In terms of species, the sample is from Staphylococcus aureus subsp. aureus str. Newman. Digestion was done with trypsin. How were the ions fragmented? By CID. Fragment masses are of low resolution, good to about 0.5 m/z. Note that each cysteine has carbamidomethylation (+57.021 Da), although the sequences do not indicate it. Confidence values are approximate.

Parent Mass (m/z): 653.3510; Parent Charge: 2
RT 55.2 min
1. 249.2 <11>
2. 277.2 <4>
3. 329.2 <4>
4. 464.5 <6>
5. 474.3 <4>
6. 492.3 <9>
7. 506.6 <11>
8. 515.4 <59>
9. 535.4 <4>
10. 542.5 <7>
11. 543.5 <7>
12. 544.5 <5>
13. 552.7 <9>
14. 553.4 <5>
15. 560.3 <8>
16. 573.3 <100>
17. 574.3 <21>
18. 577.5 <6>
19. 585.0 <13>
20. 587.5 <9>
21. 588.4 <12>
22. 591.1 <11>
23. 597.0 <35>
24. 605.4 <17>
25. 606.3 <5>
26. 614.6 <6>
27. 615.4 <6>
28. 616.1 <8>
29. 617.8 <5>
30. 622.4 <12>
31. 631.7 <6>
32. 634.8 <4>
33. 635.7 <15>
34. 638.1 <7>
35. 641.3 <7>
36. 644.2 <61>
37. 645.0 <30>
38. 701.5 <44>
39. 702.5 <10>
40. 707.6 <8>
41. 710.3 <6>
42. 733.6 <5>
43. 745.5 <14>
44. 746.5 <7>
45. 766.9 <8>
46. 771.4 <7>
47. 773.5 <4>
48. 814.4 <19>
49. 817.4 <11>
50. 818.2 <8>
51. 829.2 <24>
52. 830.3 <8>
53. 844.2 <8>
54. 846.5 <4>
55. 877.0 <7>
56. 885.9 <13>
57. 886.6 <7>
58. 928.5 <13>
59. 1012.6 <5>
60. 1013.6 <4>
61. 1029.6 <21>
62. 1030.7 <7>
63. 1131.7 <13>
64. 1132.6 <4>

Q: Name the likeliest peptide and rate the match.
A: IYTNLKPWDR
Probability: 99%

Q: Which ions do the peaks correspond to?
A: 573.3: y4 | 701.5: y5 | 814.4: y6 | 928.5: y7 | 1029.6: y8 | 515.4: y8(2+) | 597.0: y9(2+) | 277.2: b2 | 492.3: b4 | 605.4: b5 | 733.6: b6 | 1131.7: b9 | 1012.6: y8-17 | 474.3: b4-18 | 249.2: a2 | 644.2: precursor-18(2+) | 574.3: y4+i | 606.3: b5+i | 702.5: y5+i | 1013.6: y8-17+i | 1030.7: y8+i | 1132.6: b9+i